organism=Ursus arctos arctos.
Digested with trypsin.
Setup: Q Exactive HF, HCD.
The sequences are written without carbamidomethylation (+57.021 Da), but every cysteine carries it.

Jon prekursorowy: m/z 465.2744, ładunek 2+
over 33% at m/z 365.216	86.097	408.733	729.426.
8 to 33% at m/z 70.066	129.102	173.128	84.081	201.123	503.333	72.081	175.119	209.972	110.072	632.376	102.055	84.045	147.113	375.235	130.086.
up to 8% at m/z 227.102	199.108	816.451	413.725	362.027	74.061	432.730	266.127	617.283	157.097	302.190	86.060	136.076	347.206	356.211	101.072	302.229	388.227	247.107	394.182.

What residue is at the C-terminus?
Arginine, written R.

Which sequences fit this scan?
{"ISPEKTVR": "99%"}

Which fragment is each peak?
175.119 (y1), 375.235 (y3), 503.333 (y4), 632.376 (y5), 729.426 (y6), 365.216 (y6^2), 816.451 (y7), 408.733 (y7^2), 201.123 (b2), 356.211 (y6-18^2), 173.128 (a2), 199.108 (int. PE-28), 227.102 (int. PE), 70.066 (Imm-P), 72.081 (Imm-V), 74.061 (Imm-T), 84.045 (Imm-E-18), 84.081 (Imm-K-17), 86.097 (Imm-L/I), 102.055 (Imm-E)